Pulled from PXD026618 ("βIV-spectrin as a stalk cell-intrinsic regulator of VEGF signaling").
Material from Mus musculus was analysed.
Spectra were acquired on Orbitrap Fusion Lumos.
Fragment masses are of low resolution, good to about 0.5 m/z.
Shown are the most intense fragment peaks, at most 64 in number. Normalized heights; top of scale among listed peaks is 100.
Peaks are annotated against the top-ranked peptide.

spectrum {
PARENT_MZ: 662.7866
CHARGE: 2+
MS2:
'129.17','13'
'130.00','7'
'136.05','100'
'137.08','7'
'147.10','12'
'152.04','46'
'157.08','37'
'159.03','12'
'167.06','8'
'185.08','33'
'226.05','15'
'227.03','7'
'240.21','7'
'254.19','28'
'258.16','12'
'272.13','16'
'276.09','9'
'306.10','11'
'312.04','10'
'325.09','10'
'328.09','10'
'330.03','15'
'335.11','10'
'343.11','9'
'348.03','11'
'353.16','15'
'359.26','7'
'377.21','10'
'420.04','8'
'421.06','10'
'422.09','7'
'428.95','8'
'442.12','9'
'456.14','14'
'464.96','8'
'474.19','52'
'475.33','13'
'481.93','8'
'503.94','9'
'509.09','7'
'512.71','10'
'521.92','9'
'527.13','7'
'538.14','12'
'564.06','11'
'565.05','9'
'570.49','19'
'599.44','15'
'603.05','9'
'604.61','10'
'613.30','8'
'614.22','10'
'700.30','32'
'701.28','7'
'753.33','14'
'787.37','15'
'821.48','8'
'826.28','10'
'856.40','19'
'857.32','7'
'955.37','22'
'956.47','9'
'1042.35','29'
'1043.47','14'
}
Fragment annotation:
129.17	y1-H2O
147.10	y1
157.08	a2
167.06	b2-H2O
185.08	b2
254.19	b3-H2O
258.16	y2-H2O
272.13	b3
276.09	y2
343.11	a4
353.16	b4-H2O
359.26	y3-H2O
377.21	y3
474.19	y4
475.33	y4 iso1
521.92	y10-H3PO4++
527.13	b6-H3PO4
538.14	b5
700.30	y6
701.28	y6 iso1
753.33	b8-H3PO4
787.37	y7
856.40	y8-H3PO4
857.32	y8-H3PO4 iso1
955.37	y9-H3PO4
956.47	y9-H3PO4 iso1
Best match: SPSVS(+79.97)SPEPTEK, moderate / SPSVSS(+79.97)PEPTEK, very weak / SPS(+79.97)VSSPEPTEK, very weak
The site of the modification is ambiguous.
Measured neutral mass: 1323.559 Da